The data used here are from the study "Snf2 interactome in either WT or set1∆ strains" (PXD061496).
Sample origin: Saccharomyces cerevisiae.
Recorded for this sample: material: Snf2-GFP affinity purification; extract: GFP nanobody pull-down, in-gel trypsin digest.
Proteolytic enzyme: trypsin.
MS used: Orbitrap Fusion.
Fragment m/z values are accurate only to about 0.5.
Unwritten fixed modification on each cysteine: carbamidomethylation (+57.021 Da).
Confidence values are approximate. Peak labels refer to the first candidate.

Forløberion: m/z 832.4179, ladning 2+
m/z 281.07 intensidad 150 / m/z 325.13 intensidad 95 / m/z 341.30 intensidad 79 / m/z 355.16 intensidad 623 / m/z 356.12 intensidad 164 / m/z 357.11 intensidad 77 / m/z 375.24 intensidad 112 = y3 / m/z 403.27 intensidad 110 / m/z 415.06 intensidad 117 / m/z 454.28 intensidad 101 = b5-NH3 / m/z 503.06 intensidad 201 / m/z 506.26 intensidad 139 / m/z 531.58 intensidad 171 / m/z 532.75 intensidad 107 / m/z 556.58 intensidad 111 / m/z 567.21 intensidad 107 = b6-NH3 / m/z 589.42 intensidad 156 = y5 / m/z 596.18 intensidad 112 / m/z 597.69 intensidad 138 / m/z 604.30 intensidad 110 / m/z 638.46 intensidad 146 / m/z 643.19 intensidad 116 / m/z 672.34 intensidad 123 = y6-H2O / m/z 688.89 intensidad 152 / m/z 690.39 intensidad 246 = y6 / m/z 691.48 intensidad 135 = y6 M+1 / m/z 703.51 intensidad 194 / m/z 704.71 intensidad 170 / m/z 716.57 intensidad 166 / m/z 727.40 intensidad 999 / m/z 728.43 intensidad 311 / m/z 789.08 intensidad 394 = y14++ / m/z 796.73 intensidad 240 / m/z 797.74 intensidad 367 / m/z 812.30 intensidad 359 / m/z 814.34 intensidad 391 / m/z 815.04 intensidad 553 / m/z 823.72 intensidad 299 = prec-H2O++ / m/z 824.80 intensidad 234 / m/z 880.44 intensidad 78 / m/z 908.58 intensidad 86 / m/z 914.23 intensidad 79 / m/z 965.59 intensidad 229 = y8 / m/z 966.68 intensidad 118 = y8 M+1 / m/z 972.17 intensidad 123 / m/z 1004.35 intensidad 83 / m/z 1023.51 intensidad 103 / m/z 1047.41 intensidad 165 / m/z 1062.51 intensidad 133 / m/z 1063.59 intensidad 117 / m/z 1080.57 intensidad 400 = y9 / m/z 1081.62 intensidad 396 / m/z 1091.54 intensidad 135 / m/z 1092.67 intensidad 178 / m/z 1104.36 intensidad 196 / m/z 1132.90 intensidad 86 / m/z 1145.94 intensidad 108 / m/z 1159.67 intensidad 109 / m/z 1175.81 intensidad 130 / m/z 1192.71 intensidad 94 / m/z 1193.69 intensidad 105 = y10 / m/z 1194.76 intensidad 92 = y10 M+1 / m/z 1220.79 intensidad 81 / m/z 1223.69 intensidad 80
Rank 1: SPGDNIDFQTTILSR
ID confidence: 0.99
Molecular formula: C71H114N20O26
Monoisotopic mass: 1662.8213 Da
Error: -0.0 ppm
Bonds covered: 7 of 14
Source protein: Minichromosome maintenance protein 5 (MCM5, P29496)
Stretches of unproven order: P2-N5, F8-Q9, T11-I12, L13-R15